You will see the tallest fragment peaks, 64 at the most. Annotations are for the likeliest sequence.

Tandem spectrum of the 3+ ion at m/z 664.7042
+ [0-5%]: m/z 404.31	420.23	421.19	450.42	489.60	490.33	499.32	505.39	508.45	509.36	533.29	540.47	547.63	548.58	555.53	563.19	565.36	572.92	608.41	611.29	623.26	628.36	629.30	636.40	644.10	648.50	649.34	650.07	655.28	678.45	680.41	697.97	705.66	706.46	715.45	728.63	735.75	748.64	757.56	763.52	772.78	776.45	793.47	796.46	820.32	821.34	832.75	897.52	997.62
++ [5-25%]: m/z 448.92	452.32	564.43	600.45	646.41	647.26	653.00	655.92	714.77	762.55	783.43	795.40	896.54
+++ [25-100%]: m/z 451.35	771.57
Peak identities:
451.35  y1
564.43  y2
678.45  y3
793.47  y4
404.31  b1
505.39  b2
636.40  b3
783.43  b4
896.54  b5
997.62  b6
714.77  b10^2
771.57  b11^2
762.55  b11-H2O^2
608.41  a3
452.32  y1 iso1
565.36  y2 iso1
897.52  b5 iso1
Rank 1: (tmtpro)-VTMFLTDSN(deam)NIK(tmtpro)
Confidence: 0.85
Runners-up: (tmtpro)-VTMFLTDSNN(deam)IK(tmtpro) - 0.10
The doubt is over which residue is modified.
PTMs: a TMTpro tag on the N-terminus, deamidation on N9 and a TMTpro tag on K12; Monoisotopic mass: 1991.0895 Da; Intensity explained: 59%; Bond coverage: 10 of 11; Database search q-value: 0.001; Protein: Lysine--tRNA ligase (Kars1, Q5XIM7); Residues: 583-594; Taxon: Rattus norvegicus; Order not shown by the fragments: D7-S8

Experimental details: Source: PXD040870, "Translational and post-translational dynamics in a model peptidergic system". Source organism: Rattus norvegicus. Sample details: strain: Sprague Dawley; material: supraoptic nucleus (neuronal cell bodies); group: treatments mixed within TMT plex: control and 48 h water deprivation; fraction: 13. Proteolytic enzyme: trypsin. Spectra were recorded on Orbitrap Fusion Lumos using CID fragmentation. Fragment m/z values are accurate only to about 0.5.